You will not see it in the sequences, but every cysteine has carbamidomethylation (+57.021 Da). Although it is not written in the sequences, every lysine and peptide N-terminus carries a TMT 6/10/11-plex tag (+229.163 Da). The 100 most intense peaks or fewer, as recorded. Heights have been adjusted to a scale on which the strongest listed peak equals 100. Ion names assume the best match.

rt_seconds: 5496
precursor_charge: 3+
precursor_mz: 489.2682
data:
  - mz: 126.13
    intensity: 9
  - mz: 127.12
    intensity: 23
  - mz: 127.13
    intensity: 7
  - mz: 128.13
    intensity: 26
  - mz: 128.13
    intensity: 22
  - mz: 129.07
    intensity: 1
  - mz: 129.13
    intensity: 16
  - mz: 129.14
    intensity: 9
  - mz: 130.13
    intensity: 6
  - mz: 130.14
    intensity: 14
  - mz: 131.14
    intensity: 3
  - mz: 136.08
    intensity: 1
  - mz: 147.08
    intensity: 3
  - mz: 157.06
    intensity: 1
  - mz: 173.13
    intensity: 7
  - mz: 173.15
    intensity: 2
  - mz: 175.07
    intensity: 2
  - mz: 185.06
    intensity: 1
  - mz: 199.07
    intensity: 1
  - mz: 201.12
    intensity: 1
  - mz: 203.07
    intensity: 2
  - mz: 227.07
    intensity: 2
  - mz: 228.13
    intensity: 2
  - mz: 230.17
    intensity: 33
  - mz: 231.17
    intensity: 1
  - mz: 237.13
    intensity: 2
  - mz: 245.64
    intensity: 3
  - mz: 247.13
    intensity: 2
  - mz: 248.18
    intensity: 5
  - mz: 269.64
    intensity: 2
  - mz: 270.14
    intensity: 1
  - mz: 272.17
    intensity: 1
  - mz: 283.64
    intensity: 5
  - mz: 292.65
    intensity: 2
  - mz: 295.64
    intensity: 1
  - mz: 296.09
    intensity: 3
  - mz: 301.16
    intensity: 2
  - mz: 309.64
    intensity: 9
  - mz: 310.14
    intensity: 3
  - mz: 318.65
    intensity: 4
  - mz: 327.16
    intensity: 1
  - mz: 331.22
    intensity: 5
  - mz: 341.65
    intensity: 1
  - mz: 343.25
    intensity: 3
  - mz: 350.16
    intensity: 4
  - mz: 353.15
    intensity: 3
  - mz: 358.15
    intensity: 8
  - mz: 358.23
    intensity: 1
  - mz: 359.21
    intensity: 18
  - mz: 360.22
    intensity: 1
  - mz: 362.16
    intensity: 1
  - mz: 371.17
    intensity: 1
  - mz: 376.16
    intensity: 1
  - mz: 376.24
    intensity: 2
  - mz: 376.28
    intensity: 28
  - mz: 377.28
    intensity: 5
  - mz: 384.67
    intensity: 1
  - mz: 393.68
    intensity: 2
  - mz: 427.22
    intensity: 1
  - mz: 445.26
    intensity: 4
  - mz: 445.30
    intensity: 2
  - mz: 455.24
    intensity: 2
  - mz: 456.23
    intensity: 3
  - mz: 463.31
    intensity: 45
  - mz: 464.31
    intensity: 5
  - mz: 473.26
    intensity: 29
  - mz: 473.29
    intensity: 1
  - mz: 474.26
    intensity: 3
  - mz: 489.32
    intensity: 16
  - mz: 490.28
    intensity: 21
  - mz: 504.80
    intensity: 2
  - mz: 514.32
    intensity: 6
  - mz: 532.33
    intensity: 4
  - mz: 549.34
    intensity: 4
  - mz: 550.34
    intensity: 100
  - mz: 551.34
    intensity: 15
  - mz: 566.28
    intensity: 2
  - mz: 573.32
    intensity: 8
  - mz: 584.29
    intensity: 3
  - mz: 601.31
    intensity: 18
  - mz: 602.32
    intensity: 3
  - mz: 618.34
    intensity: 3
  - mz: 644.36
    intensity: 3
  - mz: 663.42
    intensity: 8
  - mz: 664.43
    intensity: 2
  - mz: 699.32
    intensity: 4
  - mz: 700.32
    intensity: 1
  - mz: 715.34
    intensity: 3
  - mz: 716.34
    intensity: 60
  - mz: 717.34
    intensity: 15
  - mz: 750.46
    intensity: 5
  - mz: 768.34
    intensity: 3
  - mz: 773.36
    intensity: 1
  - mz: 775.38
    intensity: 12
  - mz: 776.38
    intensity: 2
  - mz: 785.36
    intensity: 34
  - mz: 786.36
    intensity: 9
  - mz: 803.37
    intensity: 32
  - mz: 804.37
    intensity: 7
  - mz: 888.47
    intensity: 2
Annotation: 376.28 y1 +K, 463.31 y2 +S, 550.34 y3 +S, 663.42 y4 +I, 750.46 y5 +S, 359.21 b1 +E, 473.26 b2 +N, 601.31 b3 +Q, 716.34 b4 +D, 803.37 b5 +S, 445.30 y2-H2O, 532.33 y3-H2O, 455.24 b2-H2O, 456.23 b2-NH3, 584.29 b3-NH3, 699.32 b4-NH3, 785.36 b5-H2O, 331.22 a1, 445.26 a2, 573.32 a3, 775.38 a5, 147.08 int(SS-CO), 157.06 int(SS-H2O), 173.13 int(SI-CO), 175.07 int(SS), 185.06 int(DS-H2O), 201.12 int(SI), 203.07 int(DS), 230.17 tag ion, 126.13 reporter, 127.12 reporter, 127.13 reporter, 128.13 reporter, 128.13 reporter, 129.13 reporter, 129.14 reporter, 130.13 reporter, 130.14 reporter, 131.14 reporter, 231.17 tag ion M+1, 360.22 b1 M+1, 377.28 y1 M+1, 464.31 y2 M+1, 474.26 b2 M+1, 551.34 y3 M+1, 602.32 b3 M+1, 664.43 y4 M+1, 700.32 b4-NH3 M+1, 717.34 b4 M+1, 776.38 a5 M+1, 786.36 b5-H2O M+1, 804.37 b5 M+1
Peptide call: ENQDSISSK
Probability correct: 99%
Modifications: only the fixed ones
Formula: C55[13C]8H106N14[15N]2O23
Precursor error: +0.1 ppm
Explained intensity: 81%
Backbone bonds with an ion: 8 of 8
Neutral mass: 1464.783 Da
Termini: one end was not made by the enzyme
Order not shown by the fragments: none

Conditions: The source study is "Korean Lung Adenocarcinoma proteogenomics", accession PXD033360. The analysed material came from Homo sapiens. Sample details: material: lung tissue; clinical group: never-smoker lung adenocarcinoma without EGFR or ALK alteration; extract: tryptic peptides, high-pH reversed-phase fraction, global proteome; fraction: 19. Digestion was done with trypsin. Instrument: Q Exactive (fragmentation by HCD).